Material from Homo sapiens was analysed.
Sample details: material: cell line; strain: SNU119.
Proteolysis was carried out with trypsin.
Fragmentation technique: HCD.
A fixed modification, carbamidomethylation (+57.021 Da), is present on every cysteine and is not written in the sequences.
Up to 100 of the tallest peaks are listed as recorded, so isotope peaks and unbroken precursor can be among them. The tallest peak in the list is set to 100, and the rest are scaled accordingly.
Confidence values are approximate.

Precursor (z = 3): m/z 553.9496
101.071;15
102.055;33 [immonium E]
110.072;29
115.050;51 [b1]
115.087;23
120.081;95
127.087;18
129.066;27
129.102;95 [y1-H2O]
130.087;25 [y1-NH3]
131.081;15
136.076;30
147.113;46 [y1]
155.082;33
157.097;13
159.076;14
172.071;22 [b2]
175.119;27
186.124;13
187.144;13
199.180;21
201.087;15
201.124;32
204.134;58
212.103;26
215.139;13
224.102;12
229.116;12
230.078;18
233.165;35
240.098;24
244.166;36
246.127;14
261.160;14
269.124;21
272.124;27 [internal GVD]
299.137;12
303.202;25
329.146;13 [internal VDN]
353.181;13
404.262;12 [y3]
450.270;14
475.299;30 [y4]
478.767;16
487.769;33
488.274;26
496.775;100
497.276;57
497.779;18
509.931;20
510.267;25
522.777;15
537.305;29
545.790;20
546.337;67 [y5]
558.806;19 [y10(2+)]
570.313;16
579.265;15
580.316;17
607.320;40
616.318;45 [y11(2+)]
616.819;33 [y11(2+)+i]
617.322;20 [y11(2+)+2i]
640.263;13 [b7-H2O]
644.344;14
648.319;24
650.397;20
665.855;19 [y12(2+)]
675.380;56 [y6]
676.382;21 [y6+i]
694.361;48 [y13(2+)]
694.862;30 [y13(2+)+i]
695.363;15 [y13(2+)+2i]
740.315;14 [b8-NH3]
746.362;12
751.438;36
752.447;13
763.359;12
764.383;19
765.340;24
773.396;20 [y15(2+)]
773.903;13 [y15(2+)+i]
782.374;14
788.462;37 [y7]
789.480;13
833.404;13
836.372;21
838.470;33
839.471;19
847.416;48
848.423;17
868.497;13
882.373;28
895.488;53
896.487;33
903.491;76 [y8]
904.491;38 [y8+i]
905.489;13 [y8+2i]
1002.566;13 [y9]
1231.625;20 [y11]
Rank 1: [+43.0058]-AGTGVDNVDLEAATRK (99%)
Intensity explained: 37%
From protein: D-3-phosphoglycerate dehydrogenase (PHGDH, O43175)
Residues: 76-91
Neutral mass: 1658.827 Da
Order not fixed by the main ion series: T14-R15